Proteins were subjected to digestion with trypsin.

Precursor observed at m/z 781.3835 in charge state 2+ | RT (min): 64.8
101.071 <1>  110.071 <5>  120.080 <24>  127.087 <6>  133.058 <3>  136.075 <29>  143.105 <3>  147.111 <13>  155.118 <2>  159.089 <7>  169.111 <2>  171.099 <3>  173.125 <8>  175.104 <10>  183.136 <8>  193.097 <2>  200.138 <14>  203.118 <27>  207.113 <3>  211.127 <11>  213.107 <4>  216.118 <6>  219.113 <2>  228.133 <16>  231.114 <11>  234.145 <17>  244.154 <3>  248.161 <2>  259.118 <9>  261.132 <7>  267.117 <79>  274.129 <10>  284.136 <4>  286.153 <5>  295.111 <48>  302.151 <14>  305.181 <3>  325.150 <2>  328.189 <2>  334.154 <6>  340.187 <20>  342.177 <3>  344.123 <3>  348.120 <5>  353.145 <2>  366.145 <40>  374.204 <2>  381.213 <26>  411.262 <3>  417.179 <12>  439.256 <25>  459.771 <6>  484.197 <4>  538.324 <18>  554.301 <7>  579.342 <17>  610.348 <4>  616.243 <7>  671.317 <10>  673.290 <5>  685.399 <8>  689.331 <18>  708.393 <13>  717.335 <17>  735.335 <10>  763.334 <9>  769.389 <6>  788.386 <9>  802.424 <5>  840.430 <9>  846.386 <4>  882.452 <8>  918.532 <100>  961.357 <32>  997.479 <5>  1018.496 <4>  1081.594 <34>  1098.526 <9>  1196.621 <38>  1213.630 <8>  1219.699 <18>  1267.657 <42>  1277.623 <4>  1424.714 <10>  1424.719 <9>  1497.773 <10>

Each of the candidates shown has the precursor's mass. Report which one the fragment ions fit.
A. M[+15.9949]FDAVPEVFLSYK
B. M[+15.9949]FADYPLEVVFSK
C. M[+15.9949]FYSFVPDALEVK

Pick B, M[+15.9949]FADYPLEVVFSK.

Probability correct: 99%
Ion assignments:
* 147.111 = y1
* 234.145 = y2
* 381.213 = y3
* 708.393 = y6
* 918.532 = y8
* 459.771 = y8^2
* 1081.594 = y9
* 1196.621 = y10
* 1267.657 = y11
* 295.111 = b2
* 366.145 = b3
* 231.114 = b2-64
* 302.151 = b3-64
* 417.179 = b4-64
* 267.117 = a2
* 219.113 = internal FA
* 328.189 = internal EVV
* 340.187 = internal PLE
* 439.256 = internal PLEV
* 538.324 = internal PLEVV
* 120.080 = imm. F
* 136.075 = imm. Y